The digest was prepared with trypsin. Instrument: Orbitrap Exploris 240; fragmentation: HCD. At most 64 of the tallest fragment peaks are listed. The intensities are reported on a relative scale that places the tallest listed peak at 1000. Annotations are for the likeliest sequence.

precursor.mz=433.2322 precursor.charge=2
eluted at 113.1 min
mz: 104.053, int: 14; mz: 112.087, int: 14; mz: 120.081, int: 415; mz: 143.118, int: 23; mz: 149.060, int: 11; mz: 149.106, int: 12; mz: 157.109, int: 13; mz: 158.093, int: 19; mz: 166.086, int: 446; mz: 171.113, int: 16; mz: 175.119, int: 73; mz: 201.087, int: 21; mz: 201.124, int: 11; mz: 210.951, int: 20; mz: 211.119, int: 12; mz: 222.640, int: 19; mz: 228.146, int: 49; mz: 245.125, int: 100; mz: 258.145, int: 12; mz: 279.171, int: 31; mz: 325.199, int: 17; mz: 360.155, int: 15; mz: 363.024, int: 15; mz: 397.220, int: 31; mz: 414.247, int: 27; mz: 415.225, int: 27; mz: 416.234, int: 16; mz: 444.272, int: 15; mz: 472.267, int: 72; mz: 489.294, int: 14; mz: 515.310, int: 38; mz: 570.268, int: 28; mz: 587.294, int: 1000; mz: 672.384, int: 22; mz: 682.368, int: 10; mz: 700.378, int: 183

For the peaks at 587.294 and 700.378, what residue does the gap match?
The gap comes to 113.084. The residue that fits is leucine or isoleucine (L/I), residue mass 113.084.

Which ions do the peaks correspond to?
587.294  b5
166.086  y1
120.081  immonium F
700.378  b6
472.267  b4
228.146  b2
279.171  y2
570.268  b5-NH3
672.384  a6
444.272  a4
360.155  int MLD
112.087  immonium R-NH3
104.053  immonium M
211.119  b2-NH3
682.368  b6-H2O

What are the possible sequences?
RAMLDLF, probability 85%

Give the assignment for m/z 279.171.
Assignment for m/z 279.171: y2, i.e. the last 2 residues (LF), charge 1+.